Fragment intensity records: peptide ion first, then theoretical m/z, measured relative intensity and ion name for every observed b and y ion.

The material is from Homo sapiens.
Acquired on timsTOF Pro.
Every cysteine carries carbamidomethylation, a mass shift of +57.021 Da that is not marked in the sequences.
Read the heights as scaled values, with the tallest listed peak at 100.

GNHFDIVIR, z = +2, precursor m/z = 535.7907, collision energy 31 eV
288.203 / 56 "y2"
309.131 / 34 "b3"
387.271 / 55 "y3"
500.355 / 35 "y4"
571.226 / 59 "b5"
615.382 / 36 "y5"
684.310 / 28 "b6"
762.451 / 100 "y6"
899.510 / 32 "y7"
1013.553 / 7 "y8"

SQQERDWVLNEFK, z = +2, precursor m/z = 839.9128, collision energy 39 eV
294.181 / 32 "y2"
423.224 / 34 "y3"
473.199 / 34 "b4"
537.267 / 100 "y4"
629.300 / 27 "b5"
650.351 / 36 "y5"
744.327 / 21 "b6"
749.419 / 6 "y6"
930.406 / 26 "b7"
1029.475 / 19 "b8"
1142.559 / 14 "b9"
1256.602 / 29 "b10"
1385.644 / 24 "b11"

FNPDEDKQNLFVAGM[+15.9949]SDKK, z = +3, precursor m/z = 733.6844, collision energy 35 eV
262.119 / 50 "b2"
275.208 / 14 "y2"
390.235 / 30 "y3"
477.267 / 17 "y4"
487.714 / 20 "b8^2"
499.752 / 26 "y9^2"
544.736 / 15 "b9^2"
601.278 / 19 "b10^2"
603.241 / 17 "b5"
674.812 / 14 "b11^2"
677.345 / 16 "y12^2"
681.324 / 32 "y6"
752.361 / 100 "y7"
851.429 / 21 "y8"
863.427 / 22 "y15^2"
920.941 / 8 "y16^2"
969.467 / 41 "y17^2"
974.421 / 19 "b8"
998.498 / 23 "y9"
1026.489 / 22 "y18^2"
1026.970 / 24 "b18^2"
1088.464 / 13 "b9"
1353.683 / 24 "y12"
1481.778 / 7 "y13"

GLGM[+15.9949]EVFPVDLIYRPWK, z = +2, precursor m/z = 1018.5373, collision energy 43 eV
228.134 / 100 "b3"
333.192 / 57 "y2"
375.170 / 58 "b4"
430.245 / 25 "y3"
504.212 / 30 "b5"
586.346 / 43 "y4"
603.281 / 81 "b6"
749.409 / 51 "y5"
750.349 / 64 "b7"
847.402 / 67 "b8"
862.493 / 23 "y6"
946.470 / 23 "b9"
975.577 / 57 "y7"
1061.497 / 21 "b10"
1090.604 / 19 "y8"
1174.581 / 23 "b11"
1189.673 / 53 "y9"
1286.726 / 51 "y10"
1433.794 / 10 "y11"

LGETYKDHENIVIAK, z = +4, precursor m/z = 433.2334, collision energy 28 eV
218.150 / 64 "y2"
329.218 / 27 "y6^2"
331.234 / 50 "y3"
401.203 / 48 "b4"
404.198 / 60 "b7^2"
430.302 / 60 "y4"
462.269 / 36 "y8^2"
472.727 / 29 "b8^2"
519.783 / 53 "y9^2"
537.249 / 65 "b9^2"
543.386 / 100 "y5"
583.830 / 45 "y10^2"
594.270 / 98 "b10^2"
650.812 / 36 "b11^2"
657.429 / 32 "y6"
692.361 / 14 "b6"
700.346 / 60 "b12^2"
715.886 / 32 "y12^2"
786.472 / 34 "y7"
792.407 / 16 "b14^2"
807.388 / 15 "b7"
923.531 / 25 "y8"
944.447 / 6 "b8"
1038.558 / 31 "y9"
1073.490 / 14 "b9"
1187.533 / 7 "b10"

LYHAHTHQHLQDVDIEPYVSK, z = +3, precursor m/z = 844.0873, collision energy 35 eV
234.145 / 54 "y2"
414.214 / 25 "b3"
485.251 / 61 "b4"
563.271 / 43 "b9^2"
593.329 / 27 "y5"
619.812 / 70 "b10^2"
622.310 / 61 "b5"
683.842 / 96 "b11^2"
722.372 / 89 "y6"
741.355 / 100 "b12^2"
771.894 / 89 "y13^2"
835.456 / 33 "y7"
835.923 / 49 "y14^2"
848.403 / 26 "b14^2"
860.416 / 41 "b7"
904.945 / 63 "b15^2"
954.976 / 99 "y16^2"
969.466 / 70 "b16^2"
988.475 / 46 "b8"
1023.506 / 55 "y17^2"
1049.551 / 53 "y9"
1059.024 / 49 "y18^2"
1099.524 / 65 "b18^2"
1149.059 / 54 "b19^2"
1164.578 / 46 "y10"
1292.637 / 27 "y11"
1405.721 / 51 "y12"

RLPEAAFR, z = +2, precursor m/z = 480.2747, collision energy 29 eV
270.192 / 39 "b2"
393.224 / 53 "y3"
464.262 / 84 "y4"
496.288 / 95 "b4"
567.325 / 100 "b5"
593.304 / 34 "y5"
638.362 / 98 "b6"
690.357 / 81 "y6"
785.430 / 51 "b7"
803.441 / 48 "y7"

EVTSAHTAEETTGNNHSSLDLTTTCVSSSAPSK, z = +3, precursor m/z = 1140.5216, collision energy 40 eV
625.294 / 84 "b6"
726.342 / 71 "b7"
797.379 / 50 "b8"
840.366 / 98 "b16^2"
927.398 / 80 "b18^2"
1023.478 / 71 "y10"
1097.996 / 100 "b21^2"
1124.525 / 43 "y11"

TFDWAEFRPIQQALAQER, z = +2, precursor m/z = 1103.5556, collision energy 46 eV
503.257 / 88 "y4"
550.230 / 85 "b4"
616.341 / 90 "y5"
621.267 / 67 "b5"
750.309 / 83 "b6"
943.496 / 100 "y8"
1053.479 / 17 "b8"
1153.632 / 83 "y10"

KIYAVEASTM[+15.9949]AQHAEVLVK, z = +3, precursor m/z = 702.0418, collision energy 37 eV
246.181 / 61 "y2"
359.265 / 48 "y3"
388.221 / 35 "b7^2"
398.240 / 62 "y7^2"
405.250 / 38 "b3"
458.334 / 36 "y4"
476.287 / 42 "b4"
497.788 / 27 "y9^2"
571.305 / 53 "y10^2"
575.355 / 31 "b5"
587.376 / 37 "y5"
621.829 / 7 "y11^2"
658.413 / 25 "y6"
700.864 / 42 "y13^2"
704.398 / 69 "b6"
723.856 / 65 "b13^2"
759.375 / 60 "b14^2"
765.385 / 45 "y14^2"
775.435 / 48 "b7"
795.472 / 70 "y7"
814.919 / 28 "y15^2"
823.896 / 38 "b15^2"
850.438 / 100 "y16^2"
873.430 / 32 "b16^2"
923.531 / 15 "y8"
929.972 / 50 "b17^2"
931.969 / 37 "y17^2"
963.515 / 37 "b9"
988.512 / 44 "y18^2"
994.568 / 29 "y9"
1181.587 / 39 "b11"
1329.683 / 34 "y12"
1400.720 / 15 "y13"
1529.763 / 17 "y14"

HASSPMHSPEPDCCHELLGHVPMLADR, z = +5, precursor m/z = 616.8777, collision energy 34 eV
290.146 / 26 "y2"
351.684 / 58 "y6^2"
361.183 / 9 "y3"
374.663 / 27 "b7^2"
383.167 / 37 "b4"
418.179 / 66 "b8^2"
466.706 / 24 "b9^2"
469.747 / 29 "y8^2"
474.267 / 40 "y4"
480.220 / 15 "b5"
531.227 / 29 "b10^2"
605.308 / 73 "y5"
611.261 / 83 "b6"
637.267 / 18 "b12^2"
702.360 / 100 "y6"
717.282 / 32 "b13^2"
744.393 / 15 "y13^2"
748.320 / 20 "b7"
797.298 / 12 "b14^2"
801.429 / 22 "y7"
835.352 / 15 "b8"
904.424 / 42 "y15^2"
930.348 / 20 "b16^2"
932.404 / 14 "b9"
938.488 / 29 "y8"
986.890 / 23 "b17^2"
995.509 / 8 "y9"
1010.464 / 39 "y17^2"
1043.432 / 16 "b18^2"
1061.447 / 9 "b10"
1071.943 / 22 "b19^2"
1108.593 / 8 "y10"
1221.677 / 18 "y11"

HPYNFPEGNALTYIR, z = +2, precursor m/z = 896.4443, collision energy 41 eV
235.119 / 99 "b2"
288.203 / 62 "y2"
398.182 / 82 "b3"
512.225 / 85 "b4"
659.294 / 100 "b5"
907.500 / 47 "y8"
1133.595 / 32 "y10"
1557.770 / 51 "y13"

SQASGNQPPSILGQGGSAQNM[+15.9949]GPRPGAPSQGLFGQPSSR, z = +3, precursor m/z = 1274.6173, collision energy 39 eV
446.236 / 72 "y4"
545.231 / 76 "b6"
631.316 / 50 "y6"
673.290 / 100 "b7"
778.384 / 25 "y7"
867.396 / 22 "b9"
898.464 / 83 "y18^2"
1237.617 / 39 "b13"
1281.609 / 22 "b27^2"
1321.628 / 48 "y27^2"
1365.676 / 29 "b14"
1596.268 / 23 "b33^2"

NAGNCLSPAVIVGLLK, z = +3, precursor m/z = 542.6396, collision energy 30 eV
243.109 / 30 "b3"
260.197 / 42 "y2"
357.152 / 14 "b4"
373.281 / 27 "y3"
430.302 / 53 "y4"
455.310 / 100 "y9^2"
517.182 / 93 "b5"
529.371 / 100 "y5"
630.266 / 15 "b6"
642.455 / 40 "y6"
717.298 / 49 "b7"
741.523 / 44 "y7"
812.560 / 89 "y8"
814.351 / 14 "b8"
885.388 / 7 "b9"
909.613 / 49 "y9"
984.457 / 15 "b10"
996.645 / 25 "y10"
1109.729 / 13 "y11"